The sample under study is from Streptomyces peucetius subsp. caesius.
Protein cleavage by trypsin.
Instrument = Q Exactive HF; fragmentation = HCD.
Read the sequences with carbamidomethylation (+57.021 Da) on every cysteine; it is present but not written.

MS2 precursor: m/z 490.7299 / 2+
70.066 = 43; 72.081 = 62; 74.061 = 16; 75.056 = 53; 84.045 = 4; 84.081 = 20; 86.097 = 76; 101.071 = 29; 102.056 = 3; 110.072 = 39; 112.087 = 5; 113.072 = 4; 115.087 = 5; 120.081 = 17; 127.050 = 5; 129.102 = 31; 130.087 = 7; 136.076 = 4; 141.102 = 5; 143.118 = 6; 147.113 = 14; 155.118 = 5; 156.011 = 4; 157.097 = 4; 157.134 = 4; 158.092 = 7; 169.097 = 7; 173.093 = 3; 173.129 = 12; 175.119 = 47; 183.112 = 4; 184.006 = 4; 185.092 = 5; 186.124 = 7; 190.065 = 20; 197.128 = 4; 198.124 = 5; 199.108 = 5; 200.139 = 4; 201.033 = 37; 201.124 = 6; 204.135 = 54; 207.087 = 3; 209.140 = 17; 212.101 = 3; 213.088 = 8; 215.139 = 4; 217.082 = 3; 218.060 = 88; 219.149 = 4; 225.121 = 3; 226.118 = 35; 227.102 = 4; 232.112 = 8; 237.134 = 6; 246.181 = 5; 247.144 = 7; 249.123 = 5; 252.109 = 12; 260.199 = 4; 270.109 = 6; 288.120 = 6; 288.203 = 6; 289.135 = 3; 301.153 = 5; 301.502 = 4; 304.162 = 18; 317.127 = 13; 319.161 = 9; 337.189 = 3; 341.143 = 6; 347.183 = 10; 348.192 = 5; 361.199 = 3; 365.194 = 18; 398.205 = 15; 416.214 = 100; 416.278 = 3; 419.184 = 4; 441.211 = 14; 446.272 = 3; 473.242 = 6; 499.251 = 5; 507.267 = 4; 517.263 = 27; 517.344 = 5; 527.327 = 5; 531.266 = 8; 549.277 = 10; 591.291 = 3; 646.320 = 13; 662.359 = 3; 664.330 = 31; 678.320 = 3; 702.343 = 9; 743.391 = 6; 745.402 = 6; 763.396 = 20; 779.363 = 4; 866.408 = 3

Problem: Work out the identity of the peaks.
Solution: 147.113 (y1 +K) | 204.135 (y2 +G) | 319.161 (y3 +D) | 416.214 (y4 +P) | 517.263 (y5 +T) | 664.330 (y6 +F) | 763.396 (y7 +V) | 218.060 (b2 +GC) | 317.127 (b3 +V) | 129.102 (y1-H2O) | 130.087 (y1-NH3) | 186.124 (y2-H2O) | 301.153 (y3-H2O) | 398.205 (y4-H2O) | 499.251 (y5-H2O) | 646.320 (y6-H2O) | 190.065 (a2) | 289.135 (a3) | 185.092 (PD-CO internal) | 199.108 (TP internal) | 213.088 (PD internal) | 219.149 (VF-CO internal) | 247.144 (VF internal) | 249.123 (FT internal) | 270.109 (PDG internal) | 348.192 (VFT internal) | 70.066 (imm P) | 72.081 (imm V) | 74.061 (imm T) | 84.081 (imm K-NH3) | 120.081 (imm F)

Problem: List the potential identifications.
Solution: GCVFTPDGK [99%]

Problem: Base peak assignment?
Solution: It is y4 at m/z 416.214: the last 4 residues (PDGK), charge 1+.